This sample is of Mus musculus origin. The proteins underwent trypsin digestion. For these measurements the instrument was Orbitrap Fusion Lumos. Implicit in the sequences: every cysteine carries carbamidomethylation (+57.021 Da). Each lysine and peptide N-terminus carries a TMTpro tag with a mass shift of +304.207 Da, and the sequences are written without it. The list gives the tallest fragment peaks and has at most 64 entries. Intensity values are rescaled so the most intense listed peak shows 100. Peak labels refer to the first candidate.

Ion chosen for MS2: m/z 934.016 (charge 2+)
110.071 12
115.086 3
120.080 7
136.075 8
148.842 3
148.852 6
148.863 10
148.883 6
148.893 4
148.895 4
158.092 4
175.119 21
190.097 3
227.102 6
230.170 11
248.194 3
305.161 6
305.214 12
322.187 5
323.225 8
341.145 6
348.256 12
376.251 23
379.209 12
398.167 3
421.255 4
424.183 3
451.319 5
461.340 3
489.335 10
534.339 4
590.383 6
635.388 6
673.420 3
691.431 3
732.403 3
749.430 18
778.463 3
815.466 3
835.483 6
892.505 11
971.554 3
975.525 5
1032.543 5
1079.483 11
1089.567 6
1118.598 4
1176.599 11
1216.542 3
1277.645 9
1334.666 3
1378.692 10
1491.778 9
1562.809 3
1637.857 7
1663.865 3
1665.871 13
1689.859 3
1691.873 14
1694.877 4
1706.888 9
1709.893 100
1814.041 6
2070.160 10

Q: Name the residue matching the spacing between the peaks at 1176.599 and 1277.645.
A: Peak-to-peak difference 101.046; matches threonine (T), residue mass 101.048.

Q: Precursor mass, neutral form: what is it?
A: 1866.017 Da, which is the difference m/z − 1.00728 multiplied by 2.

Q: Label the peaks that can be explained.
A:
mz,ion
120.080,Imm-F
158.092,y1-NH3
175.119,y1
227.102,PE internal
305.161,y2-NH3
305.214,tag ion
322.187,y2
341.145,PEN internal
348.256,a1
376.251,b1
398.167,GPEN internal
421.255,y3
461.340,a2
489.335,b2
534.339,y4
590.383,b3
635.388,y5
673.420,b4-H2O
691.431,b4
732.403,y6-NH3
749.430,y6
778.463,b5
835.483,b6
892.505,b7
971.554,b8-H2O
975.525,y8
1032.543,y9
1089.567,y10
1118.598,b9
1176.599,y11
1277.645,y12
1378.692,y13
1491.778,y14

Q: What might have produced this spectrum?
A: {"ALTTSGGPENTLVFR": "99%"}

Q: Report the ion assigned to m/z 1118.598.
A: m/z 1118.598 is due to b9, that is, the first 9 residues (ALTTSGGPE), charge 1+.

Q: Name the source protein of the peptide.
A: KN motif and ankyrin repeat domain-containing protein 2 (Kank2, Q8BX02), residues 368 to 382.

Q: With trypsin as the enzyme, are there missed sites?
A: Missed cleavages: none.

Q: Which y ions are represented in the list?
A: y1, y2, y3, y4, y5, y6, y8, y9, y10, y11, y12, y13 and y14.